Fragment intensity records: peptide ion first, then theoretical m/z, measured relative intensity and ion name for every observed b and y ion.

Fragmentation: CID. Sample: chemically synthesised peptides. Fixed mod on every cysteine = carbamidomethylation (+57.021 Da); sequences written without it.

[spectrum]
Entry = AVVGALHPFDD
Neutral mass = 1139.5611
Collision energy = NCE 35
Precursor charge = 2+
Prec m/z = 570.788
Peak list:
1007.531 135 "b(10)" | 970.463 674 "y(9)" | 892.504 45 "b(9)" | 871.394 595 "y(8)" | 814.373 90 "y(7)"
745.436 11 "b(8)" | 743.336 236 "y(6)" | 648.383 314 "b(7)" | 630.252 112 "y(5)" | 535.269 157 "y(10)^2"
511.324 157 "b(6)" | 504.269 528 "b(10)^2" | 493.193 999 "y(4)" | 485.735 954 "y(9)^2" | 446.756 56 "b(9)^2"
436.201 11 "y(8)^2" | 407.690 34 "y(7)^2" | 398.240 146 "b(5)" | 327.203 22 "b(4)" | 270.181 101 "b(3)"
249.072 34 "y(2)" | 171.113 79 "b(2)"

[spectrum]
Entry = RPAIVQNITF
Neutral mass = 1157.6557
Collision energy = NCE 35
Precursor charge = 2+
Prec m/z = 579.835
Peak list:
993.584 100 "b(9)" | 905.509 10 "y(8)" | 892.536 490 "b(8)" | 779.452 70 "b(7)" | 721.388 40 "y(6)"
665.409 50 "b(6)" | 622.320 30 "y(5)" | 537.351 60 "b(5)" | 497.296 999 "b(9)^2" | 494.261 20 "y(4)"
446.772 260 "b(8)^2" | 438.282 100 "b(4)" | 390.230 60 "b(7)^2" | 380.218 10 "y(3)" | 267.134 280 "y(2)"
254.161 10 "b(2)" | 166.086 20 "y(1)"

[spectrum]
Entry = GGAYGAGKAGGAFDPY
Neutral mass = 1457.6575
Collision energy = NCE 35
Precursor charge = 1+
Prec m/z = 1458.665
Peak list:
1344.622 10 "y(14)" | 1273.585 20 "y(13)" | 1180.538 999 "b(14)" | 1110.521 20 "y(12)" | 1065.511 60 "b(13)"
1053.500 10 "y(11)" | 982.463 30 "y(10)" | 918.443 40 "b(12)" | 847.406 10 "b(11)" | 790.384 20 "b(10)"
733.363 70 "b(9)" | 662.326 30 "b(8)"

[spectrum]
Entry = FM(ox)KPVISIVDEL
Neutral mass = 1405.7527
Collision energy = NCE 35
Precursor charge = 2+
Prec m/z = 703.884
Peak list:
1275.665 30 "b(11)" | 1146.623 260 "b(10)" | 1112.656 150 "y(10)" | 1031.596 539 "b(9)" | 984.561 190 "y(9)"
932.527 460 "b(8)" | 887.508 50 "y(8)" | 819.443 140 "b(7)" | 788.440 90 "y(7)" | 732.411 649 "b(6)"
675.356 939 "y(6)" | 638.336 999 "b(11)^2" | 630.349 90 "y(11)^2" | 619.327 170 "b(5)" | 588.324 230 "y(5)"
573.815 240 "b(10)^2" | 556.832 80 "y(10)^2" | 520.259 50 "b(4)" | 516.302 110 "b(9)^2" | 475.240 180 "y(4)"
466.767 70 "b(8)^2" | 423.206 90 "b(3)" | 376.171 130 "y(3)" | 295.111 80 "b(2)" | 261.145 40 "y(2)"

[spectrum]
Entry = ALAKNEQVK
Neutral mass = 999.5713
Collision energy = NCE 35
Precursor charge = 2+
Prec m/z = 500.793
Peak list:
854.473 161 "b(8)" | 816.457 589 "y(7)" | 755.405 125 "b(7)" | 745.420 303 "y(6)" | 627.346 161 "b(6)"
617.325 660 "y(5)" | 465.274 500 "y(8)^2" | 427.740 161 "b(8)^2" | 408.732 999 "y(7)^2" | 384.261 54 "b(4)"
378.206 125 "b(7)^2" | 374.240 178 "y(3)" | 373.214 268 "y(6)^2" | 314.177 36 "b(6)^2" | 309.166 36 "y(5)^2"
256.166 71 "b(3)" | 252.145 18 "y(4)^2" | 246.181 143 "y(2)" | 192.634 36 "b(4)^2" | 185.128 196 "b(2)"
147.113 107 "y(1)"

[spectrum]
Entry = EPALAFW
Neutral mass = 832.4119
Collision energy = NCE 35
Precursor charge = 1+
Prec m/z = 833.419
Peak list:
704.377 59 "y(6)" | 629.329 999 "b(6)" | 607.324 59 "y(5)" | 536.287 78 "y(4)" | 482.261 333 "b(5)"
423.203 59 "y(3)" | 411.224 59 "b(4)" | 352.166 78 "y(2)"

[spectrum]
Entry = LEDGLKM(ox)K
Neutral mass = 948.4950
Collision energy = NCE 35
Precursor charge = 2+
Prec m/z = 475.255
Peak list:
836.418 119 "y(7)" | 803.397 48 "b(7)" | 707.376 999 "y(6)" | 656.361 24 "b(6)" | 592.349 333 "y(5)"
535.327 24 "y(4)" | 528.266 95 "b(5)" | 422.243 190 "y(3)" | 418.713 404 "y(7)^2" | 415.182 48 "b(4)"
358.161 214 "b(3)" | 354.191 642 "y(6)^2" | 296.678 48 "y(5)^2" | 294.148 95 "y(2)" | 243.134 380 "b(2)"

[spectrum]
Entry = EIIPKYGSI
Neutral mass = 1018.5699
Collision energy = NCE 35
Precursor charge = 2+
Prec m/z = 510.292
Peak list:
888.483 40 "b(8)" | 777.451 100 "y(7)" | 664.366 999 "y(6)" | 567.314 30 "y(5)" | 453.271 40 "b(4)"
444.745 250 "b(8)^2" | 439.219 30 "y(4)" | 389.229 80 "y(7)^2" | 356.218 110 "b(3)" | 332.687 340 "y(6)^2"
243.134 120 "b(2)" | 219.134 10 "y(2)"

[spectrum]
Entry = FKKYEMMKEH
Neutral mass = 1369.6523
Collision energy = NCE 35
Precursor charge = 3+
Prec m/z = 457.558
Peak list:
967.401 104 "y(7)" | 958.453 94 "b(7)" | 827.412 42 "b(6)" | 804.338 73 "y(6)" | 696.372 114 "b(5)"
675.295 208 "y(5)" | 612.299 364 "y(9)^2" | 608.299 281 "b(9)^2" | 567.329 62 "b(4)" | 548.252 999 "y(8)^2"
544.255 479 "y(4)" | 543.777 135 "b(8)^2" | 484.204 239 "y(7)^2" | 479.730 104 "b(7)^2" | 414.210 281 "b(6)^2"
413.214 291 "y(3)" | 404.266 73 "b(3)" | 402.673 104 "y(6)^2" | 348.689 73 "b(5)^2" | 338.151 250 "y(5)^2"
285.119 73 "y(2)" | 284.168 21 "b(4)^2" | 276.171 208 "b(2)" | 272.631 125 "y(4)^2" | 202.636 10 "b(3)^2"
156.077 156 "y(1)"

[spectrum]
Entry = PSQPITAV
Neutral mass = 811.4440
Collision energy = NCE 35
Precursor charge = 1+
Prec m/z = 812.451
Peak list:
695.372 999 "b(7)" | 628.366 140 "y(6)" | 624.335 350 "b(6)" | 523.287 460 "b(5)" | 500.308 969 "y(5)"
410.203 80 "b(4)" | 313.151 180 "b(3)" | 290.171 30 "y(3)"

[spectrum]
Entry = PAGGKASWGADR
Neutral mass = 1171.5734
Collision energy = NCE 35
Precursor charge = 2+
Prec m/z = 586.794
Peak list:
1075.528 70 "y(11)" | 1004.491 250 "y(10)" | 998.469 280 "b(11)" | 947.469 90 "y(9)" | 890.448 110 "y(8)"
883.442 40 "b(10)" | 812.405 30 "b(9)" | 762.353 999 "y(7)" | 755.383 100 "b(8)" | 691.316 579 "y(6)"
604.284 190 "y(5)" | 569.304 440 "b(7)" | 538.268 699 "y(11)^2" | 502.749 619 "y(10)^2" | 499.738 50 "b(11)^2"
482.272 120 "b(6)" | 474.238 60 "y(9)^2" | 445.728 60 "y(8)^2" | 418.204 200 "y(4)" | 411.235 240 "b(5)"
361.183 20 "y(3)" | 290.146 20 "y(2)" | 283.140 130 "b(4)" | 226.119 60 "b(3)" | 175.119 80 "y(1)"
169.097 10 "b(2)"

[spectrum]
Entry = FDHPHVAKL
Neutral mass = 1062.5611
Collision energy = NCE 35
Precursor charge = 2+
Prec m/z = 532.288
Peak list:
932.474 20 "b(8)" | 804.379 480 "b(7)" | 801.473 60 "y(7)" | 733.342 240 "b(6)" | 664.414 799 "y(6)"
634.273 90 "b(5)" | 567.361 130 "y(5)" | 497.214 20 "b(4)" | 466.741 729 "b(8)^2" | 458.754 90 "y(8)^2"
430.302 90 "y(4)" | 402.693 40 "b(7)^2" | 401.240 999 "y(7)^2" | 400.162 450 "b(3)" | 332.711 40 "y(6)^2"
331.234 120 "y(3)" | 263.103 40 "b(2)" | 260.197 150 "y(2)"

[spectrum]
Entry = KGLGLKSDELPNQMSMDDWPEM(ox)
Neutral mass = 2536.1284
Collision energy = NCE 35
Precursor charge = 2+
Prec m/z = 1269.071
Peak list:
1959.915 320 "b(18)" | 1844.888 120 "b(17)" | 1738.676 20 "y(14)" | 1729.861 50 "b(16)" | 1609.633 50 "y(13)"
1598.821 30 "b(15)" | 1511.789 140 "b(14)" | 1496.549 210 "y(12)" | 1399.496 10 "y(11)" | 1380.748 80 "b(13)"
1252.690 50 "b(12)" | 1205.024 999 "y(21)^2" | 1186.548 250 "b(21)^2" | 1157.395 30 "y(9)" | 1138.647 40 "b(11)"
1122.027 30 "b(20)^2" | 1119.971 40 "y(19)^2" | 1073.501 150 "b(19)^2" | 1041.594 460 "b(10)" | 1026.354 40 "y(8)"
980.461 50 "b(18)^2" | 939.322 20 "y(7)" | 928.510 70 "b(9)" | 922.948 40 "b(17)^2" | 808.282 20 "y(6)"
799.467 80 "b(8)" | 693.255 20 "y(5)" | 597.408 30 "b(6)" | 578.228 180 "y(4)" | 469.313 20 "b(5)"
392.149 120 "y(3)"